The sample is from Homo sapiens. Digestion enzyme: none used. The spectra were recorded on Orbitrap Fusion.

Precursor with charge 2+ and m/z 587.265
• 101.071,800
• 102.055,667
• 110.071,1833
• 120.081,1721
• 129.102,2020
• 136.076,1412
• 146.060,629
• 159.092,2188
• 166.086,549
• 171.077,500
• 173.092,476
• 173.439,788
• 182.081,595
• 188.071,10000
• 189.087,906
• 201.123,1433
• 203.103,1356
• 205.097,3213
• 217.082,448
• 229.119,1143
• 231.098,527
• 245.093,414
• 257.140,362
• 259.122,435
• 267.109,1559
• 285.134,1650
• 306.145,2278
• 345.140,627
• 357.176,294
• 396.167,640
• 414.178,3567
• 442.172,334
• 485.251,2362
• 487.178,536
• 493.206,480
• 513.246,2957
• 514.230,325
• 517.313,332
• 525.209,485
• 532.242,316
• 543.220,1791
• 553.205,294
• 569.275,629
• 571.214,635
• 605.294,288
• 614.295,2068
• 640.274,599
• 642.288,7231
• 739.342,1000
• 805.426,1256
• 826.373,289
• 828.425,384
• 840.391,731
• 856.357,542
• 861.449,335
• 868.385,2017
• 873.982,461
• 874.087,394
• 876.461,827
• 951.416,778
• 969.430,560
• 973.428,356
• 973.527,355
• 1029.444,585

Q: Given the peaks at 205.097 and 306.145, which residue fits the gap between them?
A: The spacing comes out at 101.048. That corresponds to threonine (T), residue mass 101.048.

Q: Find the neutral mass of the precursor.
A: Multiplying (m/z − 1.00728) by 2 gives a neutral mass of 1172.515 Da.

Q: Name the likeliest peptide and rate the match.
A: VEFHEPETW
Confidence: firm

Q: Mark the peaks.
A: 205.097 y1+ +W, 306.145 y2+ +T, 532.242 y4+ +PE, 229.119 b2+ +VE, 513.246 b4+ +FH, 642.288 b5+ +E, 739.342 b6+ +P, 868.385 b7+ +E, 969.430 b8+ +T, 514.230 y4-H2O+, 951.416 b8-H2O+, 201.123 a2+, 485.251 a4+, 614.295 a5+, 840.391 a7+, 396.167 internal-EFH-H2O, 414.178 internal-EFH, 493.206 internal-HEPE, 543.220 internal-EFHE, 102.055 E immonium, 110.071 H immonium, 120.081 F immonium, 159.092 W immonium

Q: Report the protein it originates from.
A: NEDD4-binding protein 2-like 2 (N4BP2L2, Q92802), residues 499 to 507.